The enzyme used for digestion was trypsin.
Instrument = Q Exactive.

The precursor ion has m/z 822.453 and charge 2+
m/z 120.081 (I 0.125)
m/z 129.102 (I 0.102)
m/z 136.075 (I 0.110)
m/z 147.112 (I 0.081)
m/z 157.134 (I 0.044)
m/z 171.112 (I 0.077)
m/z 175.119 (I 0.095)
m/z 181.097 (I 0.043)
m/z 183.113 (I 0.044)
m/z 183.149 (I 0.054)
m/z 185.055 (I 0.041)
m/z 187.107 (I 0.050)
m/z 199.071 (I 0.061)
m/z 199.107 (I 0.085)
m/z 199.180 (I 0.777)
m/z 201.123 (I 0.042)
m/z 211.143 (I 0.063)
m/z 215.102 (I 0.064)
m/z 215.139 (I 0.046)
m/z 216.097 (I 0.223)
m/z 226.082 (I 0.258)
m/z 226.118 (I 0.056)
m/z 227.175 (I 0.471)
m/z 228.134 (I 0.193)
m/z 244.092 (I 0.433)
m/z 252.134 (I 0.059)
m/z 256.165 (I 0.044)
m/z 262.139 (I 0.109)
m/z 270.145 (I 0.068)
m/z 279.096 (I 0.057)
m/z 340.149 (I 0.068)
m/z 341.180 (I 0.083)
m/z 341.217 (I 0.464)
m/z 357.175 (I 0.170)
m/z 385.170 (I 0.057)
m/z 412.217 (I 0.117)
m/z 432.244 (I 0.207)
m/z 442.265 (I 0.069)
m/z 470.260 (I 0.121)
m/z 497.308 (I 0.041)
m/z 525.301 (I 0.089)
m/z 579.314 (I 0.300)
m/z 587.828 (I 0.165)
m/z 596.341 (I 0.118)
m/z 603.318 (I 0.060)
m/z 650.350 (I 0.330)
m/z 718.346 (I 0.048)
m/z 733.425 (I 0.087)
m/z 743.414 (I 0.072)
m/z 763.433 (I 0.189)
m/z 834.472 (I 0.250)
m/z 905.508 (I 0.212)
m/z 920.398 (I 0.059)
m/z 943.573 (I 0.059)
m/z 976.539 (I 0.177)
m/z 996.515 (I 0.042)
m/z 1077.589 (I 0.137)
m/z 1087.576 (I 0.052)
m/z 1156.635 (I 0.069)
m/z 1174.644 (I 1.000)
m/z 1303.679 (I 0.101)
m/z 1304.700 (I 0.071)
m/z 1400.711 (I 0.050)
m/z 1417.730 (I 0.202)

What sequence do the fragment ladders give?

Neutral precursor mass: 1642.891 Da, from m/z 822.453 at charge 2+.

Take water plus a proton (19.018) as the start and read the y series from the C-terminus:
y1 147.112: +128.094 = K
y2 262.139: +115.027 = D
y4 432.244: +170.105 = a gap that fits A + V, or G + L/I (order open)
y5 579.314: +147.070 = F
y6 650.350: +71.036 = A
y7 763.433: +113.083 = L/I
y8 834.472: +71.039 = A
y9 905.508: +71.036 = A
y10 976.539: +71.031 = A
y11 1077.589: +101.050 = T
y12 1174.644: +97.055 = P
y13 1303.679: +129.035 = E
y14 1417.730: +114.051 = N
The gap from the last y ion to the whole peptide (MH+) is 226.17, which corresponds to a gap consistent with L/I + L/I

For the b series, read from the N-terminus and start from a proton (1.007):
b2 227.175: +226.168 = a gap consistent with L/I + L/I
b3 341.217: +114.042 = N
b4 470.260: +129.043 = E

So far the sequence reads <gap 226.168>NEPTAAALAF<gap 170.105>DK, with masses in place of the unread parts. I and L are not distinguished.

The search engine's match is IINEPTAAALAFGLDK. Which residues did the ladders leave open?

- II: calculated 226.168, observed 226.168
- GL: calculated 170.106, observed 170.105
The whole peptide comes to 1642.893 Da, against 1642.891 measured.

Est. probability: 99%
Ions assigned:
* 120.08 = immonium F
* 129.10 = y1-H2O
* 147.11 = y1
* 171.11 = int. GL
* 181.10 = int. PT-H2O
* 199.11 = int. PT
* 199.18 = a2
* 216.10 = int. NE-CO
* 226.08 = int. NE-H2O
* 227.18 = b2
* 228.13 = int. IN
* 244.09 = int. NE
* 252.13 = int. PTA-H2O
* 256.17 = int. AAL
* 262.14 = y2
* 270.15 = int. PTA
* 341.18 = int. PTAA
* 341.22 = b3
* 357.18 = int. INE
* 412.22 = int. PTAAA
* 432.24 = y4
* 442.27 = a4
* 470.26 = b4
* 525.30 = int. PTAAAL
* 579.31 = y5
* 587.83 = y12++
* 650.35 = y6
* 763.43 = y7
* 834.47 = y8
* 905.51 = y9
* 976.54 = y10
* 1077.59 = y11
* 1156.64 = y12-H2O
* 1174.64 = y12
* 1303.68 = y13
* 1400.71 = y14-NH3
* 1417.73 = y14